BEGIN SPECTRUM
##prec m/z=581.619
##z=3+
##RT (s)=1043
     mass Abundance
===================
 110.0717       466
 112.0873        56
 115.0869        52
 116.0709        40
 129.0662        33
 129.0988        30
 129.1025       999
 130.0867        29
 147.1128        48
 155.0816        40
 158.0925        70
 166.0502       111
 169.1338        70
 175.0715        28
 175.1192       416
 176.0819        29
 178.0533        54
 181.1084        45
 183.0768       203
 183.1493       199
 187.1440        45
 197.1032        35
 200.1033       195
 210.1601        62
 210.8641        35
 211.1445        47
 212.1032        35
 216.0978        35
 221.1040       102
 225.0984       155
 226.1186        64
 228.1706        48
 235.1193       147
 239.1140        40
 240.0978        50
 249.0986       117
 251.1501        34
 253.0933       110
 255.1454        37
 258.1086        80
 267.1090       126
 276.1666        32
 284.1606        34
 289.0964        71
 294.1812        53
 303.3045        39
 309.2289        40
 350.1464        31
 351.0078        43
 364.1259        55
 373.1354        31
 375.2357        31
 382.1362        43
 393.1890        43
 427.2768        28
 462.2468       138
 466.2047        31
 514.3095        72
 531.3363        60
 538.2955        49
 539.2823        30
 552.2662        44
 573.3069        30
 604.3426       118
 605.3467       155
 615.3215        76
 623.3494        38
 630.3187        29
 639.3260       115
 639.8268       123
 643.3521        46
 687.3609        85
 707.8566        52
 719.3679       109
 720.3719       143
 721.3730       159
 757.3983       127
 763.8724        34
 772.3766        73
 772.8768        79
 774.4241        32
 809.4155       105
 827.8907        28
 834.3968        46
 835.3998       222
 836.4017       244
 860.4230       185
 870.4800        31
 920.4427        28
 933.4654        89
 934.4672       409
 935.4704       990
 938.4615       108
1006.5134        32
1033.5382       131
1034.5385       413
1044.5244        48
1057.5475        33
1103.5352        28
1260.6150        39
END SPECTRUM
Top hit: AQEHDSSTLNESIRR
Match confidence: near certain
Chemical formula: C69H115N25O28; Monoisotopic mass: 1741.8343 Da; Matched intensity: 26%; Backbone bonds with an ion: 8 of 14; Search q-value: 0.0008; Protein match: Protein YIPF6 (Yipf6, Q8BR70); Residues: 46-60; Protein's organism: Mus musculus; Measured neutral mass: 1741.835 Da; Order not fixed by the main ion series: D5-S6, S7-L9, N10-E11, S12-R14
Explained peaks:
mz,ion
110.0717,immonium H
112.0873,immonium R-17
158.0925,y1-17
175.1192,y1
183.0768,b2-17
200.1033,b2
364.1259,internal EHD-18
382.1362,internal EHD
427.2768,y3-17
466.2047,b4
514.3095,y4-17
531.3363,y4
538.2955,y9(2+)
630.3187,y11-18(2+)
639.3260,y11(2+)
639.8268,y11(2+)+i
643.3521,y5-17
707.8566,y12(2+)
757.3983,y6-17
772.3766,y13(2+)
772.8768,y13(2+)+i
774.4241,y6
827.8907,y14-17(2+)
836.4017,y14(2+)
870.4800,y7-17
1260.6150,y11-17

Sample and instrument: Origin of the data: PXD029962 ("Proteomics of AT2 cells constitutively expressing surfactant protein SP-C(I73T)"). Material from Mus musculus was analysed. Conditions of this sample: strain: C57BL/6J; material: isolated lung alveolar type 2 cells; genotype: Sftpc I73T knock-in with Emc3 deletion in AT2 cells (I73T/CreERT;Emc3 flox/flox). Protease: trypsin. The measurements used Q Exactive HF as the mass spectrometer and HCD for fragmentation.